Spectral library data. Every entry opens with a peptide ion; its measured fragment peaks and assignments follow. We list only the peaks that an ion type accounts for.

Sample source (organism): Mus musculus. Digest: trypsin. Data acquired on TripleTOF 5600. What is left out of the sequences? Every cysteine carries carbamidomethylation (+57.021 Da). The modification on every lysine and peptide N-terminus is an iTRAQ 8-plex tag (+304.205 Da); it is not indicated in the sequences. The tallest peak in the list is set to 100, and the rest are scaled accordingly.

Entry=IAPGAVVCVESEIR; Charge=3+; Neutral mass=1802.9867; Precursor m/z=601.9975
       m/z   Height %      label
--------------------------------
   175.118        100         y1
   271.177         29      y2-17
   418.291         63         b1
   489.332         20         b2
   633.313         25         y5
   714.455         20         b5
   813.510         25         b6
   892.414         31         y7
   991.488         24         y8
$$$$
Confidence in the match: 99%

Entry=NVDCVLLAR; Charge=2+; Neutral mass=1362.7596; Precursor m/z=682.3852
       m/z   Height %      label
--------------------------------
   158.092          3      y1-17
   175.119         16         y1
   229.130          2      y2-17
   342.215          2      y3-17
   359.244          2         y3
   375.135          2 internal-VDC
   419.252         12         b1
   472.324          2         y4
   518.326          2         b2
   633.349          9         b3
   673.879          4 precursor-17^2+
   731.424         18         y6
   793.378          5         b4
   846.451          9         y7
   892.453          5         b5
   945.515          7         y8
   987.526          2      b6-18
  1005.535          5         b6
  1363.767        100  precursor
$$$$
Confidence in the match: 99%

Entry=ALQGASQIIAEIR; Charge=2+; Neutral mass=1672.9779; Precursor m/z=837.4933
       m/z   Height %      label
--------------------------------
   271.181         12      y2-17
   305.214         16 intact tag
   348.252         19         a1
   376.253         65         b1
   461.341         14         a2
   489.333         30         b2
   589.395         13         a3
   593.339         12     y11^2+
   617.393         30         b3
   714.456         17         y6
   745.440         14         b5
   828.498         38 precursor-18^2+
   828.967         14 precursor-17^2+
   842.501         14         y7
   960.543         22         b7
  1057.601         63        y10
  1168.636         26     y11-17
  1185.649         46        y11
  1298.725         66        y12
  1369.774        100     b11-17
  1386.777         20        b11
$$$$
Confidence in the match: 99%

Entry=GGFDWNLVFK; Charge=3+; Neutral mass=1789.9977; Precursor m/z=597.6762
       m/z   Height %      label
--------------------------------
   305.211         32 intact tag
   419.258         19         b2
   451.314        100         y1
   538.328         19         a3
   566.320         17         b3
   580.373         13      y2-18
   681.344         83         b4
   697.451         19         y3
   839.431         13         a5
   867.422         21         b5
   981.452         34         b6
  1094.544         17         b7
$$$$
Confidence in the match: 90%

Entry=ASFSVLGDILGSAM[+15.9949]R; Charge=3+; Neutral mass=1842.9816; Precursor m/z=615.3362
       m/z   Height %      label
--------------------------------
   158.094         15      y1-17
   175.119         37         y1
   286.141         33 internal-LGD
   305.214         26 intact tag
   376.248         54         b1
   445.280         21      b2-18
   463.280         29         b2
   473.248        100      y5-64
   537.253         46         y5
   582.350         15         a3
   586.329         91      y6-64
   610.342         25         b3
   650.323         25         y6
   669.383         20         a4
   679.373         94      b4-18
   697.390         55         b4
   768.450         16         a5
   778.433         26      b5-18
   796.448         48         b5
   966.545         15         b7
  1081.591         54         b8
$$$$
Confidence in the match: 99%